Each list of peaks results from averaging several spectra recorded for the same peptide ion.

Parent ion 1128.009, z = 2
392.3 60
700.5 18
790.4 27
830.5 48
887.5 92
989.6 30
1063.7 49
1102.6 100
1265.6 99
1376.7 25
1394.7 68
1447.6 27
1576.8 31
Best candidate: AANYLEQAEYNTGNPEDDLK (confidence 0.90)
Mods: none; Calculated mass: 2254.0026 Da; Matched intensity: 81%
What each peak is:
ion	m/z
y(10)	1102.6
y(11)	1265.6
y(8)	887.5
y(12)	1394.7
a(4)	392.3
y(7)	830.5
b(7)	790.4
y(13)-H2O	1447.6
y(12)-H2O	1376.7

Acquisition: Species: Zea mays. Which fragmentation method? HCD. Fragment tolerance: 0.5 m/z.